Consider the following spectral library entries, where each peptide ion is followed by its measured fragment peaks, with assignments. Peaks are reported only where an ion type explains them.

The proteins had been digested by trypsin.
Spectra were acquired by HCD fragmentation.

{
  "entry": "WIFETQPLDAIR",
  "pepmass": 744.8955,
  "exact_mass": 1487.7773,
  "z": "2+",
  "ions": [[1302.7062,50,"y11"],[1189.6215,437,"y10"],[1042.5522,157,"y9"],[913.5092,187,"y8"],[812.4674,59,"y7"],[684.4055,255,"y6"],[359.2404,93,"y3"],[300.1713,132,"b2"],[272.1735,999,"a2"],[175.1191,296,"y1"],[159.0917,174,"W immonium"],[158.0921,89,"y1-NH3"],[157.1092,78,"y1-H2O"],[129.1137,70,"R immonium"],[120.0807,225,"F immonium"]]
}
Probability: 99%

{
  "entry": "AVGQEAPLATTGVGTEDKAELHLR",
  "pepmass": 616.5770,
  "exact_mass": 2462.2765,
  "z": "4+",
  "ions": [[1268.6611,180,"y11"],[1110.5913,80,"y9"],[981.5519,114,"y8"],[954.5173,278,"y18++"],[945.5112,160,"y18-H2O++"],[905.9858,89,"y17++"],[849.4472,320,"y16++"],[840.4390,125,"y16-H2O++"],[837.4478,96,"b9"],[813.9282,338,"y15++"],[766.4137,142,"b8"],[763.4007,433,"y14++"],[738.4306,212,"y6"],[712.8800,611,"y13++"],[684.3699,178,"y12++"],[667.3922,94,"y5"],[653.3283,94,"b7"],[636.6788,139,"y18+++"],[634.8343,493,"y11++"],[625.8269,81,"y11-H2O++"],[606.3234,88,"y10++"],[556.2737,171,"b6"],[538.3494,90,"y4"],[485.2363,82,"b5"],[425.2641,94,"y3"],[315.1296,171,"int. GQE"],[282.1816,91,"int. APL"],[211.1442,108,"int. PL"],[186.0874,361,"int. GQ"],[185.1283,99,"int. LA"],[183.1491,169,"int. PL-CO"],[175.1205,254,"y1"],[171.1129,402,"b2"],[157.1337,149,"int. LA-CO"],[143.1180,999,"a2"]]
}
Probability: 99%

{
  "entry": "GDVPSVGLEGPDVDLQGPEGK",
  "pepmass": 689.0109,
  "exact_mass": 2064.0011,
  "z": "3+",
  "ions": [[1510.7362,115,"y15"],[1340.6456,168,"y13"],[1211.5913,452,"y12"],[1154.5709,244,"y11"],[1057.5172,121,"y10"],[942.4964,192,"y9"],[897.4543,189,"y18++"],[843.4228,787,"y8"],[728.3970,358,"y7"],[615.3120,308,"y6"],[598.2845,430,"y6-NH3"],[597.2957,152,"y6-H2O"],[583.3104,222,"int. PSVGLE"],[577.7877,157,"y11++"],[487.2514,999,"y5"],[469.2462,107,"y5-H2O"],[454.2685,128,"int. PSVGL"],[427.1819,171,"int. PDVD"],[341.1852,227,"int. PSVG"],[299.1743,125,"int. LQG"],[284.1219,111,"int. EGP"],[272.1241,167,"b3"],[270.1062,199,"int. GPD"],[244.1278,140,"y5++"],[213.0871,198,"int. PD"],[204.1344,430,"y2"],[187.1075,146,"y2-NH3"],[185.0922,302,"int. PS"],[173.0559,152,"b2"],[171.1130,206,"int. GL"],[167.0814,230,"int. PS-H2O"],[157.0967,120,"int. VG"],[155.0816,174,"int. GP"],[147.1129,250,"y1"],[143.1179,183,"int. GL-CO"],[130.0865,108,"y1-NH3"],[129.1023,355,"y1-H2O"]]
}
Probability: 99%